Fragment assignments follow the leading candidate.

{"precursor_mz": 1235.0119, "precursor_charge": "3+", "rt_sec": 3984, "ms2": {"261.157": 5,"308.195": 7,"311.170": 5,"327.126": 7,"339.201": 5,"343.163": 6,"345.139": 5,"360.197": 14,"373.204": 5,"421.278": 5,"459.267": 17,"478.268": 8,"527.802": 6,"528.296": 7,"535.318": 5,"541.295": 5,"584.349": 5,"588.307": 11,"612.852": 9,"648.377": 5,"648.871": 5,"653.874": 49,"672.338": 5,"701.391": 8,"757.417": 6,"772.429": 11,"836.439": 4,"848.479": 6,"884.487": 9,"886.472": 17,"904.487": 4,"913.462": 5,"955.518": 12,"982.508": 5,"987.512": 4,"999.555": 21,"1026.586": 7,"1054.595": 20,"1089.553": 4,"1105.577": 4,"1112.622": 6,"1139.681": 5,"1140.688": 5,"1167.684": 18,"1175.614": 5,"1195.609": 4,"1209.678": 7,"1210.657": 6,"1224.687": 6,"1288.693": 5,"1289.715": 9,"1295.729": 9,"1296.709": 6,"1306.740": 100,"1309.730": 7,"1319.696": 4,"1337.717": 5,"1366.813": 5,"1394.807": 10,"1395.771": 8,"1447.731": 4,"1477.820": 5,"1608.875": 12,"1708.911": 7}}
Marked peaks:
y3: 360.20
y4: 459.27
y5: 588.31
y6: 701.39
y7: 772.43
y8: 886.47
y9: 999.56
y10: 1112.62
y11: 1209.68
y12: 1306.74
y12++: 653.87
y20++: 1105.58
y33++: 1708.91
b7: 672.34
b9: 884.49
b10: 955.52
b10++: 478.27
b11: 1054.60
b11++: 527.80
b12: 1167.68
b12++: 584.35
b13: 1224.69
b13++: 612.85
b14: 1295.73
b14++: 648.38
b15: 1394.81
b17: 1608.88
y12-NH3: 1289.72
a12: 1139.68
a15: 1366.81
internal LPP: 308.20
internal LPPI: 421.28
internal PPILN: 535.32
a12 isotope: 1140.69
Possible peptides:
  (+57.02)-AGTATGRIVAVIGAVVDVQFDEGLPPILNALEVQGR (0.45)

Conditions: The sample was digested using trypsin. Method used for fragmentation: HCD.